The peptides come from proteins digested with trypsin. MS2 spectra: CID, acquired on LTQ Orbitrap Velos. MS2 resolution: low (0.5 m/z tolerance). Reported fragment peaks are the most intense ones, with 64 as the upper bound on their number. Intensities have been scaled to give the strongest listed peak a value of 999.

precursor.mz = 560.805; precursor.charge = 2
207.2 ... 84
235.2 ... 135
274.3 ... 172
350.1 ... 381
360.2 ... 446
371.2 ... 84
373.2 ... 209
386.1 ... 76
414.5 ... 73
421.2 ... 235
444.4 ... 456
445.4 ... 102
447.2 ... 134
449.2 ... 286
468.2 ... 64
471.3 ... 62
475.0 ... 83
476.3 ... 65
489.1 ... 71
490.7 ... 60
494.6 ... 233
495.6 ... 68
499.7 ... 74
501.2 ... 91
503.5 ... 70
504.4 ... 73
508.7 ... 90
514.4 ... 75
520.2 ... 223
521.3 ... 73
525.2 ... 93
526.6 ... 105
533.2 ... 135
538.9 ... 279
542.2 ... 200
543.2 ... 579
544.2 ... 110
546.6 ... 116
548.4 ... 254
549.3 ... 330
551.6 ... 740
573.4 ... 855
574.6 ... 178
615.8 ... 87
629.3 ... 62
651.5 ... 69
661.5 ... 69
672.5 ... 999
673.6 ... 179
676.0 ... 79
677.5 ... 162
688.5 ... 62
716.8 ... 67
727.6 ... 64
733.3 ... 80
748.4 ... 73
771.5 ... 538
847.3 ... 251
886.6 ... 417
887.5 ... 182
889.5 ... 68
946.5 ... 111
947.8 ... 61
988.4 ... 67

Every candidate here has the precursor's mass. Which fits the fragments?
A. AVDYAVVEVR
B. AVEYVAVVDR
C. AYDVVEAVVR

Chosen: C (AYDVVEAVVR).

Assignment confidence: near certain
Identified fragments: a2 (207.2); b2 (235.2); y2 (274.3); b3 (350.1); y3 (373.2); a4 (421.2); y4 (444.4); y4 13C (445.4); b4 (449.2); b5 (548.4); p-H2O 2+ (551.6); y5 (573.4); y5 13C (574.6); y6 (672.5); y6 13C (673.6); b6 (677.5); b7 (748.4); y7 (771.5); b8 (847.3); y8 (886.6); y8 13C (887.5); b9 (946.5)